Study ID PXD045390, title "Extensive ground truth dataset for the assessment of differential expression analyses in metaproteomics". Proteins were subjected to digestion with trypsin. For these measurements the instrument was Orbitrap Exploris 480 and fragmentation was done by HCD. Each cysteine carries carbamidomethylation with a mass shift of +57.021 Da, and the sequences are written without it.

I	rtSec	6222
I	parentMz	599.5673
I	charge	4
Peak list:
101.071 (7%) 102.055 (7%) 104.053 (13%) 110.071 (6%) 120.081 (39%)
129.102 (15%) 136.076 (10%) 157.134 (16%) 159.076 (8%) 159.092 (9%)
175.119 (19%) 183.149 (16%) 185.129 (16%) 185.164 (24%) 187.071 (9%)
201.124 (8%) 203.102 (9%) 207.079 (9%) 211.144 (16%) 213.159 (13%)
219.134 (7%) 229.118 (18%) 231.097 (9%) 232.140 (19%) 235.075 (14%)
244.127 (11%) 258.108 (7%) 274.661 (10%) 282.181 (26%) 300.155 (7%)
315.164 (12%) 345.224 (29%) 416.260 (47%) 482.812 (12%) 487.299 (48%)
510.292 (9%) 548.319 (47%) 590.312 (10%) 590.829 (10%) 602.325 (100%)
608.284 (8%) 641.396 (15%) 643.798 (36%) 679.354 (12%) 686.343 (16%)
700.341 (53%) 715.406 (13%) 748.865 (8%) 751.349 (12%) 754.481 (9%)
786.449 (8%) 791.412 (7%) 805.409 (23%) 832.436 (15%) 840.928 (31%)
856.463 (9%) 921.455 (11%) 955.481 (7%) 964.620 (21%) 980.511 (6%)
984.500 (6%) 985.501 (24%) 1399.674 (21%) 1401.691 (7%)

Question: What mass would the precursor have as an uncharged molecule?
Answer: The m/z less the proton mass (1.00728), all multiplied by 4, is 2394.240 Da.

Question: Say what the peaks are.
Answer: y1 = 175.119, y2 = 232.140, y3 = 345.224, y4 = 416.260, y5 = 487.299, y6 = 602.325, y7 = 715.406, y8 = 786.449, b3 = 300.155, b6 = 751.349, b10++ = 608.284, b11++ = 643.798, b12 = 1399.674, b12++ = 700.341, b13++ = 748.865, b14++ = 805.409, b15++ = 840.928, int AI-CO = 157.134, int GE-CO = 159.076, int IP-CO = 183.149, int AI = 185.129, int GE = 187.071, int ID-CO = 201.124, int ET-CO = 203.102, int IP = 211.144, int ID = 229.118, int ET = 231.097, int DAA = 258.108, int AIP = 282.181, int PLAID = 510.292, Q immonium = 101.071, E immonium = 102.055, H immonium = 110.071, W immonium = 159.092

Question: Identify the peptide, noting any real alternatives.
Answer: IGEWHQPETHAIPLAIDAALGR
Confidence in the match: 99%

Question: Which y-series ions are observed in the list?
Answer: y1, y2, y3, y4, y5, y6, y7 and y8.

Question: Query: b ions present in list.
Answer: b3, b6, b10, b11, b12, b13, b14 and b15.

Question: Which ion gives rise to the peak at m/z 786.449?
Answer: The peak at m/z 786.449 comes from y8, that is, the last 8 residues (AIDAALGR), charge 1+.